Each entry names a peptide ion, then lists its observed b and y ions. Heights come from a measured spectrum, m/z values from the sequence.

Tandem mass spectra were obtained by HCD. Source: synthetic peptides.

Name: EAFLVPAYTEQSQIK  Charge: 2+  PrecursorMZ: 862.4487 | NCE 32
201.087 / 18 = b2
348.155 / 56 = b3
461.239 / 22 = b4
475.287 / 6 = y4
560.308 / 4 = b5
582.798 / 7 = y10^2
603.346 / 6 = y5
732.389 / 4 = y6
833.436 / 6 = y7
996.500 / 7 = y8
1067.537 / 3 = y9
1164.589 / 100 = y10
1263.658 / 8 = y11
1376.742 / 2 = y12

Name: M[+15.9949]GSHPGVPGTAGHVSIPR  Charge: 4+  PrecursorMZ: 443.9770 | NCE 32
175.119 / 7 = y1
205.064 / 2 = b2
272.172 / 21 = y2
292.118 / 11 = b6^2
354.711 / 18 = y6^2
364.537 / 48 = y11^3
383.222 / 12 = y7^2
385.256 / 7 = y3
418.741 / 12 = y8^2
429.155 / 12 = b4
448.918 / 3 = y14^3
469.264 / 14 = y9^2
472.288 / 74 = y4
497.775 / 45 = y10^2
542.622 / 2 = y17^3
546.301 / 100 = y11^2
571.356 / 46 = y5
583.229 / 11 = b6
595.836 / 2 = y12^2
672.873 / 5 = y14^2
682.298 / 11 = b7
708.415 / 14 = y6
765.437 / 26 = y7
836.474 / 14 = y8
937.521 / 5 = y9
994.543 / 9 = y10
1091.596 / 4 = y11

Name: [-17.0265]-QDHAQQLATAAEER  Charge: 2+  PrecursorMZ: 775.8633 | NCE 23
175.119 / 13 = y1
304.162 / 32 = y2
364.125 / 47 = b3
433.204 / 19 = y3
435.162 / 65 = b4
504.241 / 27 = y4
563.221 / 72 = b5
575.278 / 33 = y5
662.834 / 43 = y12^2
676.326 / 62 = y6
691.279 / 70 = b6
747.363 / 100 = y7
804.363 / 72 = b7
860.447 / 64 = y8
875.401 / 37 = b8
976.448 / 12 = b9
988.506 / 60 = y9
1047.485 / 8 = b10
1116.564 / 48 = y10
1118.522 / 11 = b11
1187.601 / 24 = y11
1247.565 / 10 = b12
1376.608 / 6 = b13

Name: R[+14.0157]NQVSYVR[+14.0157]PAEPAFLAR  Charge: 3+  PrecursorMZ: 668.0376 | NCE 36
175.119 / 74 = y1
246.156 / 22 = y2
256.651 / 3 = b4^2
285.167 / 3 = b2
300.167 / 4 = b5^2
337.703 / 2 = y6^2
359.240 / 3 = y3
413.226 / 7 = b3
486.269 / 12 = y9^2
506.309 / 2 = y4
512.294 / 7 = b4
516.291 / 22 = b8^2
571.327 / 2 = y10^2
577.346 / 5 = y5
599.326 / 22 = b5
600.336 / 10 = b10^2
664.857 / 65 = b11^2
674.398 / 93 = y6
702.393 / 7 = y12^2
745.909 / 23 = y13^2
748.902 / 52 = b13^2
762.389 / 34 = b6
795.444 / 20 = y14^2
803.441 / 14 = y7
822.436 / 49 = b14^2
859.473 / 21 = y15^2
861.458 / 33 = b7
874.478 / 17 = y8
878.978 / 28 = b15^2
914.497 / 24 = b16^2
916.494 / 35 = y16^2
971.531 / 100 = y9

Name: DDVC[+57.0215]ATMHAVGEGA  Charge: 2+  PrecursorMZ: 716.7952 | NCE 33
147.076 / 100 = y2
231.061 / 93 = b2
330.130 / 53 = b3
333.140 / 19 = y4
432.209 / 9 = y5
490.160 / 13 = b4
503.246 / 9 = y6
561.197 / 9 = b5
640.305 / 31 = y7
662.245 / 13 = b6
771.345 / 47 = y8
793.286 / 7 = b7
872.393 / 16 = y9
930.344 / 33 = b8
943.430 / 22 = y10
1001.382 / 42 = b9
1100.450 / 19 = b10
1103.461 / 27 = y11
1157.471 / 8 = b11
1286.514 / 4 = b12

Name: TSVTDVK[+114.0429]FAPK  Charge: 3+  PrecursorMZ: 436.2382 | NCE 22
147.113 / 10 = y1
189.087 / 53 = b2
231.639 / 3 = y4^2
244.166 / 83 = y2
288.155 / 9 = b3
315.203 / 33 = y3
352.708 / 25 = y5^2
389.203 / 7 = b4
402.242 / 35 = y6^2
423.222 / 7 = b7^2
459.756 / 11 = y7^2
462.271 / 90 = y4
504.230 / 24 = b5
510.280 / 71 = y8^2
532.275 / 3 = b9^2
559.814 / 100 = y9^2
603.330 / 46 = y10^2
704.409 / 29 = y5
803.477 / 8 = y6
845.436 / 3 = b7
918.504 / 19 = y7
1019.552 / 13 = y8

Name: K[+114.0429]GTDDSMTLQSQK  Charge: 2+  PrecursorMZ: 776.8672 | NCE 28
275.171 / 28 = y2
300.167 / 72 = b2
362.203 / 100 = y3
401.214 / 43 = b3
490.262 / 61 = y4
516.241 / 41 = b4
704.394 / 61 = y6
849.341 / 46 = b7
922.466 / 61 = y8
1037.493 / 65 = y9
1063.472 / 44 = b9
1152.520 / 68 = y10
1191.531 / 44 = b10
1253.568 / 81 = y11
1310.589 / 59 = y12

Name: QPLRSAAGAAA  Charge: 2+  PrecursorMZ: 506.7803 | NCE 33
161.092 / 100 = y2
226.119 / 1 = b2
232.129 / 5 = y3
289.151 / 3 = y4
362.709 / 3 = b7^2
426.738 / 4 = b9^2
462.257 / 20 = b10^2
653.373 / 3 = b6
674.358 / 5 = y8
724.410 / 5 = b7
781.432 / 9 = b8
787.442 / 12 = y9
852.469 / 32 = b9
884.495 / 7 = y10
923.506 / 7 = b10

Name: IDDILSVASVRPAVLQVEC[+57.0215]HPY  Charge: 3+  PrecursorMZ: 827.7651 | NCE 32
229.118 / 19 = b2
279.134 / 45 = y2
344.145 / 100 = b3
416.193 / 8 = y3
457.229 / 24 = b4
570.313 / 3 = b5
576.224 / 6 = y4
669.375 / 1 = b13^2
705.266 / 4 = y5
734.872 / 2 = y12^2
784.406 / 4 = y13^2
804.334 / 3 = y6
827.922 / 21 = y14^2
863.441 / 26 = y15^2
912.975 / 16 = y16^2
914.483 / 2 = b9
932.393 / 2 = y7
956.491 / 45 = y17^2
1013.033 / 34 = y18^2
1013.551 / 36 = b10
1069.575 / 4 = y19^2
1127.089 / 6 = y20^2
1184.602 / 8 = y21^2
1312.635 / 5 = y11
1337.742 / 3 = b13

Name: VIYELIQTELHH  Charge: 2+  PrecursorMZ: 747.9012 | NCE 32
156.077 / 41 = y1
213.160 / 100 = b2
376.223 / 34 = b3
382.688 / 2 = y6^2
439.230 / 4 = y7^2
495.772 / 8 = y8^2
505.266 / 62 = b4
535.262 / 19 = y4
560.293 / 4 = y9^2
618.350 / 26 = b5
636.310 / 55 = y5
641.825 / 22 = y10^2
731.434 / 5 = b6
764.369 / 63 = y6
877.453 / 92 = y7
990.537 / 59 = y8
1119.579 / 36 = y9
1282.643 / 66 = y10
1395.727 / 3 = y11

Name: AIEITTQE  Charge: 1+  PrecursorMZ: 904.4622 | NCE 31
185.128 / 46 = b2
276.119 / 28 = y2
314.171 / 100 = b3
377.167 / 17 = y3
427.255 / 20 = b4
478.214 / 12 = y4
528.303 / 15 = b5
591.298 / 4 = y5
629.350 / 3 = b6

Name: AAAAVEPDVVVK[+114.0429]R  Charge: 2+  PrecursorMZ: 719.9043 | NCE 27
143.081 / 3 = b2
175.119 / 4 = y1
214.119 / 15 = b3
285.156 / 25 = b4
384.224 / 15 = b5
417.257 / 3 = y2
463.775 / 10 = y7^2
513.267 / 13 = b6
516.325 / 4 = y3
528.296 / 1 = y8^2
577.830 / 2 = y9^2
613.349 / 3 = y10^2
615.394 / 5 = y4
648.867 / 3 = y11^2
714.462 / 5 = y5
824.415 / 1 = b9
829.489 / 3 = y6
926.542 / 100 = y7
1055.584 / 50 = y8
1154.653 / 21 = y9
1225.690 / 4 = y10
1296.727 / 1 = y11

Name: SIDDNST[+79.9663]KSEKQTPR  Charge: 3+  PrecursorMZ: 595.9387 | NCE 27
201.123 / 20 = b2
272.172 / 3 = y2
315.190 / 2 = y5^2
316.150 / 5 = b3
373.219 / 2 = y3
379.711 / 1 = y6^2
423.227 / 3 = y7^2
431.177 / 2 = b4
487.275 / 4 = y8^2
501.278 / 6 = y4
621.298 / 2 = y10^2
678.319 / 8 = y11^2
707.298 / 2 = b12^2
735.833 / 28 = y12^2
793.346 / 100 = y13^2
845.448 / 2 = y7
849.888 / 1 = y14^2
1157.436 / 2 = b10

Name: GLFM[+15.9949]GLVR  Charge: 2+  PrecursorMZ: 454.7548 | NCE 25
171.113 / 16 = b2
175.119 / 7 = y1
274.187 / 6 = y2
296.168 / 3 = y5^2
318.181 / 11 = b3
369.702 / 100 = y6^2
387.271 / 2 = y3
426.244 / 6 = y7^2
444.293 / 43 = y4
465.217 / 4 = b4
591.328 / 35 = y5
635.322 / 1 = b6
738.397 / 47 = y6